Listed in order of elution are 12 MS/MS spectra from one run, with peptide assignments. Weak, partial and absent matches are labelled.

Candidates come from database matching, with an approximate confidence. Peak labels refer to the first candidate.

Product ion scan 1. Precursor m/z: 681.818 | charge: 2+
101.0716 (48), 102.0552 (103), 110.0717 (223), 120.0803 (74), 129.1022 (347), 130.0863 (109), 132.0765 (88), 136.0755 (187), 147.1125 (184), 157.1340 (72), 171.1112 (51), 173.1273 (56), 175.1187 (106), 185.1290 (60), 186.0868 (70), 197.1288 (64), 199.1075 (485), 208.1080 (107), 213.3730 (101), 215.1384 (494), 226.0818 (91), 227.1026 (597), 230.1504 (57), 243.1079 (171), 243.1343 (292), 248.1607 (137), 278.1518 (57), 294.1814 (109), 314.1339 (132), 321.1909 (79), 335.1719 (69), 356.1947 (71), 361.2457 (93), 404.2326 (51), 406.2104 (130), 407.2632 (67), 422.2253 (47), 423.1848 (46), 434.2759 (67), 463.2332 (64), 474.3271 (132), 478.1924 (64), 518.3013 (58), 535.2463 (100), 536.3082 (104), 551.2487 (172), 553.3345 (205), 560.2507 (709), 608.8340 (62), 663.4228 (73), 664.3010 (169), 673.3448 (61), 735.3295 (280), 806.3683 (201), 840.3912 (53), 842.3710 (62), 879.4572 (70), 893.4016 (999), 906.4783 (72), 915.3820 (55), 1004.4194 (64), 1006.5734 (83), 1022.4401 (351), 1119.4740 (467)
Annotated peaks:
147.11 y1
278.15 y2
335.17 y3
406.21 y4
535.25 y5
664.30 y6
735.33 y7
806.37 y8
893.40 y9
1022.44 y10
560.25 y11^2
243.13 b2
129.10 y1-H2O
130.09 y1-NH3
1004.42 y10-H2O
551.25 y11-H2O^2
215.14 a2
199.11 int. EP-CO
227.10 int. EP
314.13 int. PES
102.06 imm. E
Sequences that fit: {"IEPESAAEEAGMK via the M+1 peak": "99%"}

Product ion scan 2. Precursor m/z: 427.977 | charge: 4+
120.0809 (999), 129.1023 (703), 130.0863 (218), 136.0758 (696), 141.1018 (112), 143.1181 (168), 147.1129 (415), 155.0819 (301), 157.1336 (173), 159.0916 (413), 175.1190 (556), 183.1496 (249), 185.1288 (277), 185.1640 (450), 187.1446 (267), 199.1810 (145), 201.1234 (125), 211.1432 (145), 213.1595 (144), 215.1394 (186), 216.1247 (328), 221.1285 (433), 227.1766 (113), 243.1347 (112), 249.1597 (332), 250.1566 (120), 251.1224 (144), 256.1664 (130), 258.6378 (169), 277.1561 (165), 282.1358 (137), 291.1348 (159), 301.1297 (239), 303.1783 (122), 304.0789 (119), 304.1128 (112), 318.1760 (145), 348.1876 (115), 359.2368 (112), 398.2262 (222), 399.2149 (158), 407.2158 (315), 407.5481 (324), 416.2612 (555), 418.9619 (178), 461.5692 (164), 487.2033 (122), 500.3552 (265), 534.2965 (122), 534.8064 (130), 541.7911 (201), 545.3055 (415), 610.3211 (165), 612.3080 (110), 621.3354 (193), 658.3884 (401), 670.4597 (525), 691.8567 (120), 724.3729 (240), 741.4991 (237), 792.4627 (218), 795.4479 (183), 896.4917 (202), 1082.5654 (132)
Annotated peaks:
175.12 y1
303.18 y2
416.26 y3
545.31 y4
658.39 y5
795.45 y6
398.23 y6^2
896.49 y7
1082.57 y8
541.79 y8^2
610.32 y9^2
407.22 y9^3
691.86 y10^2
461.57 y10^3
136.08 imm. Y
159.09 imm. W
407.55 y9^3 iso1
Sequences that fit: {"NPLYHWTHLELQR via the M+2 peak": "99%"}

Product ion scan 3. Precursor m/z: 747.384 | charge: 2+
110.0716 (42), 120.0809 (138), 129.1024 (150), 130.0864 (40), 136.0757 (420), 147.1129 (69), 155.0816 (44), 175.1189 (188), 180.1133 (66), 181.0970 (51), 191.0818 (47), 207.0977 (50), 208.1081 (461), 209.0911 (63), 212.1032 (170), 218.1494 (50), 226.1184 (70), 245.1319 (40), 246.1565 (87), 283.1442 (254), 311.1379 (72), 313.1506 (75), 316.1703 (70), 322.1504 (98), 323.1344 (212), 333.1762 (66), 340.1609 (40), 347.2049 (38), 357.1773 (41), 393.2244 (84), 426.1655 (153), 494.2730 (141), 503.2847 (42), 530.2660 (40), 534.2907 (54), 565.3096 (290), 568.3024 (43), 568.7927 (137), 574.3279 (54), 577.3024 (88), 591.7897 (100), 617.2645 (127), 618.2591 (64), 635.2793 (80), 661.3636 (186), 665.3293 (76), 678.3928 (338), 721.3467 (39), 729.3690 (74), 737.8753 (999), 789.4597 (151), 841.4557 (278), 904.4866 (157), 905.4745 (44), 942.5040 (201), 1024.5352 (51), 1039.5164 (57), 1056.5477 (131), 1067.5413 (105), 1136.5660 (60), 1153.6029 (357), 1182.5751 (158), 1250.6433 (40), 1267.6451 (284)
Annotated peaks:
175.12 y1
246.16 y2
393.22 y3
494.27 y4
565.31 y5
678.39 y6
841.46 y7
942.50 y8
1056.55 y9
1153.60 y10
577.30 y10^2
1267.65 y11
226.12 b2
340.16 b3
661.36 y6-NH3
1039.52 y9-NH3
1136.57 y10-NH3
568.30 y10-H2O^2
568.79 y10-NH3^2
208.11 b2-H2O
209.09 b2-NH3
322.15 b3-H2O
323.13 b3-NH3
635.28 b6-NH3
737.88 prec-H2O^2
212.10 int. PN
313.15 int. PNT
120.08 imm. F
136.08 imm. Y
Sequences that fit: {"QPNPNTYLATFAR via the M+1 peak": "99%"}

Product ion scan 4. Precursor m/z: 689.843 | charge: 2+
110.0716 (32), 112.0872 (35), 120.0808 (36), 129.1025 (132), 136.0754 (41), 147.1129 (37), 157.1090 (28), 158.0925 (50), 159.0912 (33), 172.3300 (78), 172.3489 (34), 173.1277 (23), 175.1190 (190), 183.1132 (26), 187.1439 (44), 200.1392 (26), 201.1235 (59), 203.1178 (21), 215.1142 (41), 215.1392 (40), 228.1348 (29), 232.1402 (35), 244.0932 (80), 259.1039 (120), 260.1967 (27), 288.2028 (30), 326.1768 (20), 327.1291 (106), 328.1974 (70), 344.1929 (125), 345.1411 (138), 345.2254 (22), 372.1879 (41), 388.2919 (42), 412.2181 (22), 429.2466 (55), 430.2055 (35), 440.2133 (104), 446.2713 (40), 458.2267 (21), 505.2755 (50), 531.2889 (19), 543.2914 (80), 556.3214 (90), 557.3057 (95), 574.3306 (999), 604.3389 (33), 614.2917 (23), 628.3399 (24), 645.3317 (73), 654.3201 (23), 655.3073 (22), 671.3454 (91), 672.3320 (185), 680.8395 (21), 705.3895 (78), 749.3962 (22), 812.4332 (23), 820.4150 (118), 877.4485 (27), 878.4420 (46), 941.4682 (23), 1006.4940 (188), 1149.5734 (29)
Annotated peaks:
175.12 y1
505.28 y4
604.34 y5
705.39 y6
820.42 y7
1006.49 y8
259.10 b4
372.19 b5
157.11 y1-H2O
158.09 y1-NH3
344.19 y6-H2O^2
228.13 int. GGI
112.09 imm. R-NH3
159.09 imm. W
Sequences that fit: {"SGGGIWDTVTQTR via the M+1 peak": "99%"}

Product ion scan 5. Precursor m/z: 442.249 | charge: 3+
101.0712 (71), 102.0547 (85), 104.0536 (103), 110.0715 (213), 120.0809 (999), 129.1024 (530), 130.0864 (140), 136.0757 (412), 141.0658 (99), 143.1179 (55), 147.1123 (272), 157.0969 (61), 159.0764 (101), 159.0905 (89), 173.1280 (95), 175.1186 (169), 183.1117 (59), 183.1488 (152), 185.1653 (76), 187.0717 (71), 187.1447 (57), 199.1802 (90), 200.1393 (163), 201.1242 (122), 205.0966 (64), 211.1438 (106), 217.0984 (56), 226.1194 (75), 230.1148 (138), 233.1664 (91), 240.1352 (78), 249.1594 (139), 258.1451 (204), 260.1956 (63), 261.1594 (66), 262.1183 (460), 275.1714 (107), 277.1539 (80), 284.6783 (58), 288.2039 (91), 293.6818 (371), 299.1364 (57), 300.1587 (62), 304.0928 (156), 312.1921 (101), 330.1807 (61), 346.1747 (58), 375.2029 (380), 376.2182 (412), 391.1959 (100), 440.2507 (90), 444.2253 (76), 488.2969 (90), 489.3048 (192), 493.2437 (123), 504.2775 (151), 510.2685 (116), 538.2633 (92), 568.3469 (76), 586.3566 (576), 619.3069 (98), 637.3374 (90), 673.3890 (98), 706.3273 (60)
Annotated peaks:
147.11 y1
275.17 y2
376.22 y3
489.30 y4
586.36 y5
293.68 y5^2
673.39 y6
262.12 b2
375.20 b3
538.26 b4
129.10 y1-H2O
130.09 y1-NH3
258.15 y2-NH3
568.35 y5-H2O
284.68 y5-H2O^2
510.27 a4
173.13 int. LS-CO
183.11 int. LS-H2O
183.15 int. PL-CO
201.12 int. LS
211.14 int. PL
230.11 int. TQ
249.16 int. LY-CO
277.15 int. LY
312.19 int. PLT
391.20 int. NLY
440.25 int. PLTQ
101.07 imm. Q
120.08 imm. F
136.08 imm. Y
Sequences that fit: {"FNLYLSPLTQK via the M+1 peak": "99%"}

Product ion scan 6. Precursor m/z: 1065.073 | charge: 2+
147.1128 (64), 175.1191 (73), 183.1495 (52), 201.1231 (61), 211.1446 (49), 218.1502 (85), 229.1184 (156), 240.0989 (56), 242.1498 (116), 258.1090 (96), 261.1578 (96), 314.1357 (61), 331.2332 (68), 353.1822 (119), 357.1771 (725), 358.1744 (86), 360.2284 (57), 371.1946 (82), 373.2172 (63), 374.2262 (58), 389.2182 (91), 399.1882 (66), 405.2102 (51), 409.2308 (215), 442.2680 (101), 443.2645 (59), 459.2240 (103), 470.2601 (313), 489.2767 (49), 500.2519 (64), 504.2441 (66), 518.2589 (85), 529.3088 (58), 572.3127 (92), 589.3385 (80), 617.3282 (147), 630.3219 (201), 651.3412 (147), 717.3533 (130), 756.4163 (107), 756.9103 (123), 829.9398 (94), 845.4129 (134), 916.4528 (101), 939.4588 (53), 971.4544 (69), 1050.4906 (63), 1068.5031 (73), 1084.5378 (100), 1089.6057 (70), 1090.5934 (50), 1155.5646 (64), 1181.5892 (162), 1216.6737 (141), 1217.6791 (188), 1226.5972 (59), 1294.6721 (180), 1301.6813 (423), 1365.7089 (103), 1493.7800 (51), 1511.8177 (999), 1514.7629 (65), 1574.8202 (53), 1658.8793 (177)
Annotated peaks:
147.11 y1
218.15 y2
331.23 y3
1089.61 y9
1301.68 y11
651.34 y11^2
1511.82 y13
756.42 y13^2
1658.88 y14
829.94 y14^2
229.12 b2
357.18 b3
470.26 b4
617.33 b5
201.12 a2
442.27 a4
589.34 a5
183.15 int. PL-CO
211.14 int. PL
240.10 int. EQ-H2O
242.15 int. QL
258.11 int. EQ
261.16 int. LF
353.18 int. EQL-H2O
371.19 int. EQL
389.22 int. QLF
518.26 int. EQLF
Sequences that fit: {"VEQLFPLPDEQMKEIIAK via the M+1 peak": "99%"}

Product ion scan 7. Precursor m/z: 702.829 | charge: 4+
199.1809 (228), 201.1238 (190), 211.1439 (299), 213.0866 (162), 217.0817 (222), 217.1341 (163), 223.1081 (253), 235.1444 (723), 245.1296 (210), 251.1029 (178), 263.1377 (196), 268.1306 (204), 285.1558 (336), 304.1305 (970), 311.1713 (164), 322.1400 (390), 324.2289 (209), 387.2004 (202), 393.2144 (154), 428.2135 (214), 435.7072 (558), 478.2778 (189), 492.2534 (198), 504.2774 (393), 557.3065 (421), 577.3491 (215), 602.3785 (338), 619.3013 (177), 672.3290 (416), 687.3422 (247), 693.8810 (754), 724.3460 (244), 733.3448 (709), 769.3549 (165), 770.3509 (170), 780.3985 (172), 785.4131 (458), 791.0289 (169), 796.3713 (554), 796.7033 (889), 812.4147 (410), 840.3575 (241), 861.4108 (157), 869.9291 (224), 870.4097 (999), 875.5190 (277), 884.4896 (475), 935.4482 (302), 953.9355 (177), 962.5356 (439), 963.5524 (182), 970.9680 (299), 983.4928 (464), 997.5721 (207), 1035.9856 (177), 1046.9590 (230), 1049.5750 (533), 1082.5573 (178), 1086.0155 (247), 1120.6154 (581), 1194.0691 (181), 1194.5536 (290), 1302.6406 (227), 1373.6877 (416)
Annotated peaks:
504.28 y4
619.30 y5
733.34 y6
870.41 y7
435.71 y7^2
983.49 y8
492.25 y8^2
1082.56 y9
1302.64 y11
1373.69 y12
687.34 y12^2
812.41 y14^2
869.93 y15^2
935.45 y16^2
970.97 y17^2
1086.02 y19^2
724.35 y19^3
796.37 y21^3
322.14 b3
861.41 y15-NH3^2
304.13 b3-H2O
201.12 int. IS
217.08 int. SE
223.11 int. SY-CO
235.14 int. YV-CO
251.10 int. SY
263.14 int. YV
796.70 y21^3 iso1
Sequences that fit: {"ASYVSETEAMDHIAGYVLHNDISER via the M+1 peak": "99%"}

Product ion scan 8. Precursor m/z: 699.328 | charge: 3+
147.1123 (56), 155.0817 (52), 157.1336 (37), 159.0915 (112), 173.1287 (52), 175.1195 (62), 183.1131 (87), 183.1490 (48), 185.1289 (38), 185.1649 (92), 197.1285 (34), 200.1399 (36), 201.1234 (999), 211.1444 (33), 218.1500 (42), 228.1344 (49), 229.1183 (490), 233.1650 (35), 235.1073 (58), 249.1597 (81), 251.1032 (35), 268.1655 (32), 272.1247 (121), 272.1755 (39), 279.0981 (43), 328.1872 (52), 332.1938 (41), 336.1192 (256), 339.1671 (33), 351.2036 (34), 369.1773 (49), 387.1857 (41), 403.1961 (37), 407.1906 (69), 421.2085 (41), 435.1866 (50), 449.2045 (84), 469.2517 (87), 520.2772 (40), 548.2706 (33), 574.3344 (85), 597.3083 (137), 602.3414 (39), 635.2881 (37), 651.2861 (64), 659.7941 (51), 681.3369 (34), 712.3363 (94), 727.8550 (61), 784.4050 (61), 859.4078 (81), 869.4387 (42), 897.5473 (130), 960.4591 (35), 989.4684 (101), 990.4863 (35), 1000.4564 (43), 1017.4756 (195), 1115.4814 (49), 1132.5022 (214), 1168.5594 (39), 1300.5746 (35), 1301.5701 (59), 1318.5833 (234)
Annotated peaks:
147.11 y1
218.15 y2
332.19 y3
469.25 y4
597.31 y6
712.34 y7
859.41 y8
960.46 y9
1017.48 y10
1132.50 y11
1318.58 y12
659.79 y12^2
229.12 b2
328.19 b3
200.14 y2-H2O
1000.46 y10-NH3
1115.48 y11-NH3
1300.57 y12-H2O
651.29 y12-NH3^2
201.12 a2
251.10 int. DY-CO
272.12 int. VGD
279.10 int. DY
336.12 int. GDY
435.19 int. VGDY
449.20 int. GDYI
159.09 imm. W
1301.57 y12-H2O iso1
Sequences that fit: {"DLVGDYIWDGTFDGAHNAK via the M+2 peak": "99%"}

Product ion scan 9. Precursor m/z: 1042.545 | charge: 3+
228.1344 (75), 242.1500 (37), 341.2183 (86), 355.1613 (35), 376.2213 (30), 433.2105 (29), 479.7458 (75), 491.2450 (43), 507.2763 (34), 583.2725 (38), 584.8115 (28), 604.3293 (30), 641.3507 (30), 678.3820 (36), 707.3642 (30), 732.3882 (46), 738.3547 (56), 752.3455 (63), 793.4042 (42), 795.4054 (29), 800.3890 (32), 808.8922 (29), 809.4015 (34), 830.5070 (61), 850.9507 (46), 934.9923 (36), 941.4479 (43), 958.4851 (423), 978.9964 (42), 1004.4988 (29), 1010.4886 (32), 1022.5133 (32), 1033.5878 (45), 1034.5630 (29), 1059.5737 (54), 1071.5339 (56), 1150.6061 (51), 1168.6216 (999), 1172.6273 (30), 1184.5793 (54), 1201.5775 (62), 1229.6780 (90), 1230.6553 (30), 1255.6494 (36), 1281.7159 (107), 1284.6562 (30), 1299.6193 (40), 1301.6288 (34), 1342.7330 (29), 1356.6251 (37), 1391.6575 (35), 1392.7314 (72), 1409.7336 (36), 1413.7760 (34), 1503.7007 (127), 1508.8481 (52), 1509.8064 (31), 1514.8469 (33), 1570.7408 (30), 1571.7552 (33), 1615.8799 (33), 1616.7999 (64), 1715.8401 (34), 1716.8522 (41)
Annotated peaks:
376.22 y3
491.25 y4
604.33 y5
732.39 y6
958.49 y8
479.75 y8^2
1168.62 y10
584.81 y10^2
1281.72 y11
641.35 y11^2
1508.85 y13
1184.58 b10
1299.62 b11
1356.63 b12
1503.70 b13
752.35 b13^2
1616.80 b14
808.89 b14^2
1715.84 b15
979.00 b17^2
941.45 y8-NH3
1150.61 y10-H2O
1392.73 y12-NH3
800.39 b14-NH3^2
228.13 int. LN
242.15 int. QL
341.22 int. IVQ
355.16 int. PEQ
433.21 int. IDGF
583.27 int. PEQID
678.38 int. PLPEQI
1716.85 b15 iso1
Sequences that fit: {"IKELNEDDNIDGFIVQLPLPEQIDTQK via the M+1 peak": "99%"}

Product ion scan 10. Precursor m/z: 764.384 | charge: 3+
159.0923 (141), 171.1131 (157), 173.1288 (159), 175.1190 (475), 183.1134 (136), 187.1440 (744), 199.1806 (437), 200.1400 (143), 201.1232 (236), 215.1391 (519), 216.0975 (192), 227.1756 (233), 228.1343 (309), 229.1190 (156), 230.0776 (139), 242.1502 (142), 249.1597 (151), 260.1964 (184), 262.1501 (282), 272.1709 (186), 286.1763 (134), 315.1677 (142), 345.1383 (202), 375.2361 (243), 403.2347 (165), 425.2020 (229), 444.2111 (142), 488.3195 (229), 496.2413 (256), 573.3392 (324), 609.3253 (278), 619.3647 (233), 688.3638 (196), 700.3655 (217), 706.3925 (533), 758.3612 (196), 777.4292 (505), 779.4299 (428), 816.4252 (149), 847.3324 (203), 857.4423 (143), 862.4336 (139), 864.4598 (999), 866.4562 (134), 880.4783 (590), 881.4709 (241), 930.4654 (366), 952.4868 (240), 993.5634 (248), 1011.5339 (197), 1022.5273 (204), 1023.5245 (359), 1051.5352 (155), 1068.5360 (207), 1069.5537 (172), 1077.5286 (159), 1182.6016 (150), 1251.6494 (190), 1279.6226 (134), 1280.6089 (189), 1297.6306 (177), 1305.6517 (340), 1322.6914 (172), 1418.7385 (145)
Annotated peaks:
175.12 y1
403.23 y3
573.34 y5
688.36 y6
816.43 y7
930.47 y8
1077.53 y9
345.14 b3
444.21 b4
758.36 b7
Sequences that fit: {"SEQVLNSIIN(deam)NFNQDGILDR via the M+1 peak": "35%", "SEQVLNSIINN(deam)FNQDGILDR via the M+1 peak": "35%", "SEQVLN(deam)SIINNFNQDGILDR via the M+1 peak": "10%", "SEQVLNSIINNFNQDGILDR via the M+2 peak": "5%"}
The extra dalton could be deamidation or an isotope peak.

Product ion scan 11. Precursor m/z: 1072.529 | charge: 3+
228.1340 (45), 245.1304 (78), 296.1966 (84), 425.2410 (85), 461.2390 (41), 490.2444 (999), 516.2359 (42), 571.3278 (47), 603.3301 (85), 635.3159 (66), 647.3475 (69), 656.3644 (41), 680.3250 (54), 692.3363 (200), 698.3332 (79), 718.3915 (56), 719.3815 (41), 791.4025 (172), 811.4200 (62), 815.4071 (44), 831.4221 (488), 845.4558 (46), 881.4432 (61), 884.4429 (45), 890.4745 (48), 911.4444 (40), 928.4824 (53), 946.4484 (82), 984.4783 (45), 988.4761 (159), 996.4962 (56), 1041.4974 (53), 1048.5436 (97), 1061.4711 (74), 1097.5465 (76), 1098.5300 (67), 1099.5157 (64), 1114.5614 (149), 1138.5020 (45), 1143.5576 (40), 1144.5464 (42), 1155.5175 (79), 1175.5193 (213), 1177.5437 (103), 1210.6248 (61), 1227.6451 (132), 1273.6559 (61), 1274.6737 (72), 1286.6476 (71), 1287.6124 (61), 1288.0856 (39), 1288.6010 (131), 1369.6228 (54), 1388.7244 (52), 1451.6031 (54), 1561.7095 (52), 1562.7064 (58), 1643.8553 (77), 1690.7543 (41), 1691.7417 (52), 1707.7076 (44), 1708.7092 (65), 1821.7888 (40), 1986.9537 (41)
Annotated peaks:
490.24 y4
603.33 y5
831.42 y7
946.45 y8
1061.47 y9
1175.52 y10
1288.60 y11
1561.71 y14
1690.75 y15
245.13 b2
571.33 b5
928.48 b8
1114.56 b9
1227.65 b10
1041.50 y19-NH3^2
1210.62 b10-NH3
228.13 int. NL
296.20 int. PVV
425.24 int. PVVE
1562.71 y14 iso1
Sequences that fit: {"LMVNLLDEWIPVVEGSEINDDPMLPMSR via the M+3 peak": "99%"}

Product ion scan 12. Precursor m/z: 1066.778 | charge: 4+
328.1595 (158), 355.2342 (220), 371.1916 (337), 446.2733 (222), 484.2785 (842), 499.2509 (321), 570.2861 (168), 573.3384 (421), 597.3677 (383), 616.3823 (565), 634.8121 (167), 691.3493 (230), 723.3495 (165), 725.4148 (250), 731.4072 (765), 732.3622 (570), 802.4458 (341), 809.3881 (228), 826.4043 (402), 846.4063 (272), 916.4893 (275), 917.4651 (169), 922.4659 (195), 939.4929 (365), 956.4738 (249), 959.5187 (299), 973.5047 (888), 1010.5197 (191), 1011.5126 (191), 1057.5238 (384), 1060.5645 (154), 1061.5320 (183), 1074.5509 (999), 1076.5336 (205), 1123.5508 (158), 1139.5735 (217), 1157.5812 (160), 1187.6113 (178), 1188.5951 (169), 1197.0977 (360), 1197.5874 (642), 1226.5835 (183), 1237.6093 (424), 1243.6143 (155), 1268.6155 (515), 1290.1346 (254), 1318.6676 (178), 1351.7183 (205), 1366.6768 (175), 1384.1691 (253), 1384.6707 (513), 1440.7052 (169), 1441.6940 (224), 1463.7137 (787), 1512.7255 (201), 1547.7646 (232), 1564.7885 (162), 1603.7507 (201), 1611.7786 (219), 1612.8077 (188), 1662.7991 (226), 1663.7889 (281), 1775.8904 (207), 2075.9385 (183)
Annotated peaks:
573.34 y5
731.41 y7
959.52 y9
1074.55 y10
1187.61 y11
1318.67 y12
1547.76 y14
1662.80 y15
1775.89 y16
1123.55 y20^2
1197.10 y21^2
1290.13 y23^2
1384.17 y25^2
1440.71 y26^2
499.25 b5
826.40 b8
939.49 b9
1010.52 b10
1139.57 b11
1268.62 b12
1057.52 y10-NH3
1237.61 y22-H2O^2
809.39 b8-NH3
922.47 b9-NH3
1061.53 prec-H2O^4
328.16 int. NVN
1384.67 y25^2 iso1
1663.79 y15 iso1
Sequences that fit: {"AVDNVNNVIAEEILGMSVFDQNLLDQTMIDLDGTPNKSK via the M+3 peak": "98%"}

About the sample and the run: The sample was prepared from Maribacter sp. MAR_2009_72. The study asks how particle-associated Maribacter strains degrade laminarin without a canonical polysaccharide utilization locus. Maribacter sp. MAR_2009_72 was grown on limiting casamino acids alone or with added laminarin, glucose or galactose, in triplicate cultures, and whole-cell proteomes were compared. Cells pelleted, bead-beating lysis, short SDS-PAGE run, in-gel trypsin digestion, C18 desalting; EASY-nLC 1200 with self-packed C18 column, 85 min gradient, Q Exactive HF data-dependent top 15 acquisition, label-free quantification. enzyme=trypsin. The peptide ions were fragmented by HCD; the mass spectrometer was Q Exactive HF.